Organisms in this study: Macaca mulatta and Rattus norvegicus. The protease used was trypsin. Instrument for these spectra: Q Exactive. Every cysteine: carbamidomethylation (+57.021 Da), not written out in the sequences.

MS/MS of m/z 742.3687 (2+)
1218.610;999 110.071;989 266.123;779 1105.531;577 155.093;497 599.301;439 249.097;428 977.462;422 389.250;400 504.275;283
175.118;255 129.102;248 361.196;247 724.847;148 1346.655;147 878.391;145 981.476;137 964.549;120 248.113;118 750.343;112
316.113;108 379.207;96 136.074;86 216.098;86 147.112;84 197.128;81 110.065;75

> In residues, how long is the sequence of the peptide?
Residue count: 12.

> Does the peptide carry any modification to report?
No.

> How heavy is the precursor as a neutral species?
First m/z − 1.00728, then × 2: 1482.723 Da.

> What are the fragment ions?
175.12: y(1) | 389.25: y(3) | 504.28: y(4) | 750.34: y(6) | 878.39: y(7) | 977.46: y(8) | 1105.53: y(9) | 1218.61: y(10) | 1346.66: y(11) | 266.12: b(2) | 379.21: b(3) | 248.11: b(2)-H2O | 249.10: b(2)-NH3 | 361.20: b(3)-H2O | 110.07: imm H

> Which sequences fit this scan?
HQLQVQMDDTLR
Assignment confidence: 99%